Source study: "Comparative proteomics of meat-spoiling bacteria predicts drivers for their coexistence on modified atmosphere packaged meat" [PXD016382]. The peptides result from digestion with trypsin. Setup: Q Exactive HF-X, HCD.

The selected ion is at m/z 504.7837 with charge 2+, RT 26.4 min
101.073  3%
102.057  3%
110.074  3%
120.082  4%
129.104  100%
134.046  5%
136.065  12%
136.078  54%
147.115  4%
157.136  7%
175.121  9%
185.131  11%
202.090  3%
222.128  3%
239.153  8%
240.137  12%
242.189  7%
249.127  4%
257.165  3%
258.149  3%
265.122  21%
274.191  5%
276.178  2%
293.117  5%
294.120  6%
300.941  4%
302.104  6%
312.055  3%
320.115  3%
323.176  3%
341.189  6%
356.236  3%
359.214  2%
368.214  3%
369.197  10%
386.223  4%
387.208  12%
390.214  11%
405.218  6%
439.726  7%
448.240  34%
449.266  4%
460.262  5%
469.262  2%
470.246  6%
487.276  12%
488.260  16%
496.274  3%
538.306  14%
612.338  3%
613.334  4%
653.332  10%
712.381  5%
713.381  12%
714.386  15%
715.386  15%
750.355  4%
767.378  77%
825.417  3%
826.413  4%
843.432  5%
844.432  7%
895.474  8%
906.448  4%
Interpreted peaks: 175.12 = y1, 274.19 = y2, 538.31 = y4, 653.33 = y5, 767.38 = y6, 895.47 = y7, 448.24 = y7^2, 242.19 = b2, 356.24 = b3, 257.17 = y2-NH3, 750.36 = y6-NH3, 439.73 = y7-NH3^2, 496.27 = p-NH3^2, 136.08 = imm Y
Proposed peptide: IKNDYTVR (confidence 99%)
Chemical formula: C44H73N13O14 | Monoisotopic mass: 1007.5400 Da | Precursor error: +12.7 ppm | Intensity explained: 37% | Backbone bonds with an ion: 6 of 7 | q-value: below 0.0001 | From protein: UDP-N-acetylmuramoylalanine--D-glutamate ligase (murD, A0ABP2AZR2) | Species: Leuconostoc gasicomitatum | Observed mass: 1007.553 Da | Residues the ladder does not order: Y5-T6